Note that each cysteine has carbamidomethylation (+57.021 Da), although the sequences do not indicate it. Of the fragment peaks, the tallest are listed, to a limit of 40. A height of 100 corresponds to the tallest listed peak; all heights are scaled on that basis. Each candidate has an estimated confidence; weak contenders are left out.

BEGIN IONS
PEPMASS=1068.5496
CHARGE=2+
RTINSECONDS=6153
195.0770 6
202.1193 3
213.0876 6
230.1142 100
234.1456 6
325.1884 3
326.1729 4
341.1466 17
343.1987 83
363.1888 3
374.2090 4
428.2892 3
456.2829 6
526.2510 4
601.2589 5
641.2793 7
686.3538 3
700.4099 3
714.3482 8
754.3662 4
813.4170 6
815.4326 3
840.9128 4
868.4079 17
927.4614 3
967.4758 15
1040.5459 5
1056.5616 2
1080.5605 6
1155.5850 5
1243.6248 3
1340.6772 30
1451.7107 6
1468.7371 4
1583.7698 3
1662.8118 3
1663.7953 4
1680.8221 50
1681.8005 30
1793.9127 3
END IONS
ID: TQLLPDQPYIVNIDYESK
Certainty: 99%
Modifications: none
Molecular formula: C97H150N22O32
Share of listed intensity explained: 86%
Bonds covered: 15 of 17
Order taken from the database: T1-Q2, S17-K18
Fragment ions:
| m/z | ion |
|---|---|
| 202.1193 | a2 |
| 213.0876 | b2-NH3 |
| 230.1142 | b2 |
| 234.1456 | y2 |
| 325.1884 | b3-H2O |
| 326.1729 | b3-NH3 |
| 341.1466 | internal PDQ |
| 343.1987 | b3 |
| 363.1888 | y3 |
| 374.2090 | internal PYI |
| 428.2892 | a4 |
| 456.2829 | b4 |
| 526.2510 | y4 |
| 641.2793 | y5 |
| 700.4099 | internal PYIVNI |
| 714.3482 | internal PDQPYI |
| 754.3662 | y6 |
| 840.9128 | y14++ |
| 868.4079 | y7 |
| 967.4758 | y8 |
| 1080.5605 | y9 |
| 1243.6248 | y10 |
| 1340.6772 | y11 |
| 1451.7107 | y12-NH3 |
| 1468.7371 | y12 |
| 1583.7698 | y13 |
| 1662.8118 | y14-H2O |
| 1663.7953 | y14-NH3 |
| 1680.8221 | y14 |
| 1793.9127 | y15 |

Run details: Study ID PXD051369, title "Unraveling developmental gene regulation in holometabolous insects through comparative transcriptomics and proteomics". Material from Bombyx mori was analysed. Recorded for this sample: material: whole animal; time: pupa, day 3 post-pupation; stage: pupa. Enzyme used for proteolysis: trypsin. Fragmentation was carried out by HCD, with Orbitrap Exploris 480 as the instrument.